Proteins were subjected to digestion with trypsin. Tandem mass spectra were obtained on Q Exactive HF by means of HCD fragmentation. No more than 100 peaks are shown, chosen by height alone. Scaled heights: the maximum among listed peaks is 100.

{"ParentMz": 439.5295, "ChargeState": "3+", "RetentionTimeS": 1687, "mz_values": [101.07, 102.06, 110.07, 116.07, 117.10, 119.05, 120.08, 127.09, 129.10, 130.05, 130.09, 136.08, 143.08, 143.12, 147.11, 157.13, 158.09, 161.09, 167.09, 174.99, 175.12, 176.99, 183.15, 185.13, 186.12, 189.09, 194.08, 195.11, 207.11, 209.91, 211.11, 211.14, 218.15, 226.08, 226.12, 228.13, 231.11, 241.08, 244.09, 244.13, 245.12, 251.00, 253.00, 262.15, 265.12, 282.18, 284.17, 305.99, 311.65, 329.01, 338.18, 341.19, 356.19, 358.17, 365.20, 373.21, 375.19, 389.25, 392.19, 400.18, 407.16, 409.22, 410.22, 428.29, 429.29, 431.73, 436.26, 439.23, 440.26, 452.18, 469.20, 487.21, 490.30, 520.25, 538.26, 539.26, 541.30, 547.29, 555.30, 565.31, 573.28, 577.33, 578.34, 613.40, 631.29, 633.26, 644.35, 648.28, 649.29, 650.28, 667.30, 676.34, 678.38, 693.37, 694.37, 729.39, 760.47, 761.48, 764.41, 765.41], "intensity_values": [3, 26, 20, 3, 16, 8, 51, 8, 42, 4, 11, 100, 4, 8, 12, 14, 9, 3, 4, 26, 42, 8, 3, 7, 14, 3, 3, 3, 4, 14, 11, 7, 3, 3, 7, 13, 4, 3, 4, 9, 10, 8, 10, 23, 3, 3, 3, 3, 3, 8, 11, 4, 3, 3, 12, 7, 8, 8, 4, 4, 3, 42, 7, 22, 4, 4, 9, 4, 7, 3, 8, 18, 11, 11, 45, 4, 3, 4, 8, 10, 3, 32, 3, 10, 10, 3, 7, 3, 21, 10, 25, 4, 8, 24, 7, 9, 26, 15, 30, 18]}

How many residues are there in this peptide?
10 residues.

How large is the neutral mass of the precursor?
1315.567 Da; that is (m/z − 1.00728) times 3.

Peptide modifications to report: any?
No modifications to list.

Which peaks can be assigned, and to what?
175.12 y1 +R
262.15 y2 +S
409.22 y3 +F
538.26 y4 +E
667.30 y5 +E
244.13 b2 +DK
358.17 b3 +N
487.21 b4 +E
650.28 b5 +Y
158.09 y1-NH3
245.12 y2-NH3
392.19 y3-NH3
520.25 y4-H2O
649.29 y5-H2O
226.12 b2-H2O
469.20 b4-H2O
407.16 internal NEY
102.06 imm(E)
120.08 imm(F)
136.08 imm(Y)
410.22 y3 iso1

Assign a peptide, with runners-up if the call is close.
  DKNEYEEFSR - almost certain, 98%

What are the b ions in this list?
b2, b3, b4 and b5.

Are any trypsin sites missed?
Yes: after K2 (1 in all).

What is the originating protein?
CoA enzyme activase (CD630_17690, Q186X9), residues 292 to 301.

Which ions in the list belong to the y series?
y1, y2, y3, y4 and y5.